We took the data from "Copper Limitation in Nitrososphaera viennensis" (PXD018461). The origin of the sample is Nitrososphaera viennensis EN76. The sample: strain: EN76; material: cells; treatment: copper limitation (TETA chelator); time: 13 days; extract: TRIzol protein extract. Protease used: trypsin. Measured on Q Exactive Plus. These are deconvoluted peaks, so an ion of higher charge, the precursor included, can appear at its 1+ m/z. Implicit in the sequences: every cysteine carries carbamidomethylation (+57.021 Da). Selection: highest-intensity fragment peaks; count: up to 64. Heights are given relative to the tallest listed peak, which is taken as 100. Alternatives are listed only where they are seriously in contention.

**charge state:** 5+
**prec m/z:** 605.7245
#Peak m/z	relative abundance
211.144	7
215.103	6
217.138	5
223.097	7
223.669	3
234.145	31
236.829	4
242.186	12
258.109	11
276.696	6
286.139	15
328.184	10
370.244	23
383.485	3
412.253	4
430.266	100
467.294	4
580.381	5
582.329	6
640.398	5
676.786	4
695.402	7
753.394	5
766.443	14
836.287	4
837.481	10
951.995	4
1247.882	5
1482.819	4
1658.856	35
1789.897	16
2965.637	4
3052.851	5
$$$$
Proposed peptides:
#1 LKQPLDAAADVIMPDRGHLDNNPIPVSK, probability 90%
Mods: none; Chemical formula: C132H218N38O41S; Monoisotopic mass: 3023.5862 Da; Matched intensity: 83%; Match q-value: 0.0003; Source protein: Putative iron-containing alcohol dehydrogenase (NVIE_027580, A0A060HPH1); Precursor neutral mass: 3023.586 Da; Order not fixed by the main ion series: L1-K2, A9-V11, P14-N22, P23-I24, P25-V26, S27-K28
Explained peaks:
  211.144 int(PL)
  215.103 int(DV)
  234.145 y2
  242.186 b2
  258.109 int(DAA)
  286.139 int(ADV)
  328.184 int(DVI)
  370.244 b3
  412.253 y4-H2O
  430.266 y4
  467.294 b4
  580.381 b5
  640.398 y6
  695.402 b6
  766.443 b7
  837.481 b8
  951.995 y17^2+
  1658.856 y15
  1789.897 y16